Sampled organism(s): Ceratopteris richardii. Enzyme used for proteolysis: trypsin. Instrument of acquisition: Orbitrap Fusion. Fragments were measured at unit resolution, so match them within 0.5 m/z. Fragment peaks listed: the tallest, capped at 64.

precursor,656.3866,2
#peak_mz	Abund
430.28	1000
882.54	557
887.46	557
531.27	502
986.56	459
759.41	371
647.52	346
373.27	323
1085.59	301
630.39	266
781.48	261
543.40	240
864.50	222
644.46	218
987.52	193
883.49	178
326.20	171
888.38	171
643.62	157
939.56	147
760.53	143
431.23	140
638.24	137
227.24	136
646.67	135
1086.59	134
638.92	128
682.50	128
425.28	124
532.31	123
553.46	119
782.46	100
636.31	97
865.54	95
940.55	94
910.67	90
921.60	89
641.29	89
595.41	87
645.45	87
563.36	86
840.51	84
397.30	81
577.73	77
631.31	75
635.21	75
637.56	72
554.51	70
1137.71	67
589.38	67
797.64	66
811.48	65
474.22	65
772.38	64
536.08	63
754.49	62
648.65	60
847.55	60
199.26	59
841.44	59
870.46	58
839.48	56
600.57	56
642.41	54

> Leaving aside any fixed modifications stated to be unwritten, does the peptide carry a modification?
No, none.

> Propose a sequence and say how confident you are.
LLVVQEVTGPTR
Estimated probability: 99%

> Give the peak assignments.
199.26: a2 | 227.24: b2 | 326.20: b3 | 373.27: y3 | 397.30: a4 | 425.28: b4 | 430.28: y4 | 431.23: y4 isotope | 531.27: y5 | 532.31: y5 isotope | 543.40: y10 2+ | 553.46: b5 | 630.39: y6 | 631.31: y6 isotope | 647.52: p-H2O 2+ | 682.50: b6 | 759.41: y7 | 760.53: y7 isotope | 781.48: b7 | 782.46: b7 isotope | 864.50: b8-H2O | 870.46: y8-NH3 | 882.54: b8 | 883.49: b8 isotope | 887.46: y8 | 888.38: y8 isotope | 921.60: b9-H2O | 939.56: b9 | 940.55: b9 isotope | 986.56: y9 | 987.52: y9 isotope | 1085.59: y10 | 1086.59: y10 isotope | 1137.71: b11